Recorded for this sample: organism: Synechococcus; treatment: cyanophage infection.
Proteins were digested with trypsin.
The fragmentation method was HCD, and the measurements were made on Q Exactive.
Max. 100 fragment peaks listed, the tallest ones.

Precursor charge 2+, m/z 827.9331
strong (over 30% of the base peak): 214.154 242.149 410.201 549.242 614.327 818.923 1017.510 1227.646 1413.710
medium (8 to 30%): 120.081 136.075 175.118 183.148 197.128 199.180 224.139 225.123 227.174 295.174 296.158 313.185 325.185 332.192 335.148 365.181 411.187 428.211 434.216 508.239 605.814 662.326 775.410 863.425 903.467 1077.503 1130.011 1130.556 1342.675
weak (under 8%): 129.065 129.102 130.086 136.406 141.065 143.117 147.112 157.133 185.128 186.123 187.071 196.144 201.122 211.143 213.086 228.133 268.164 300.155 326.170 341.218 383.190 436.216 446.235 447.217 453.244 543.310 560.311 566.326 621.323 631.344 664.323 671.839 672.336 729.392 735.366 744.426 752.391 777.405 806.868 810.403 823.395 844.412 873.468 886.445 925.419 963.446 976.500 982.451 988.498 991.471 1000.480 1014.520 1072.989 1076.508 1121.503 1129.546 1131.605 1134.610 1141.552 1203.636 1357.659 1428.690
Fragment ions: 157.133 is internal LA-CO, 175.118 is y1+, 183.148 is internal PL-CO, 185.128 is internal LA, 187.071 is internal AD, 199.180 is internal LL-CO, 211.143 is internal PL, 213.086 is internal DP, 214.154 is a2+, 224.139 is b2-H2O+, 225.123 is b2-NH3+, 227.174 is internal LL, 228.133 is internal LN, 242.149 is b2+, 295.174 is b3-H2O+, 296.158 is b3-NH3+, 300.155 is internal LAD, 313.185 is b3+, 325.185 is internal PLN, 326.170 is internal DPL, 335.148 is y2+, 410.201 is b4-H2O+, 411.187 is b4-NH3+, 428.211 is b4+, 434.216 is y3+, 453.244 is internal PLNQ, 508.239 is b5-NH3+, 549.242 is y4+, 566.326 is internal PLNQL, 605.814 is y10-NH3++, 614.327 is y10++, 621.323 is b6-NH3+, 662.326 is y5+, 671.839 is y11++, 735.366 is b7-NH3+, 752.391 is b7+, 775.410 is y6+, 818.923 is p-H2O++, 863.425 is b8-NH3+, 886.445 is y7-NH3+, 903.467 is y7+, 976.500 is b9-NH3+, 1000.480 is y8-NH3+, 1017.510 is y8+, 1203.636 is b11-H2O+, 1227.646 is y10+, 1342.675 is y11+, 1413.710 is y12+
Proposed sequence: QLADPLNQLLDVC(cam)R
Confidence: very high
Theoretical neutral mass: 1653.8508 Da
Error: +0.5 ppm
Cleavages seen: 11 of 13
Observed mass: 1653.852 Da
Order not shown by the fragments: Q1-L2, P5-L6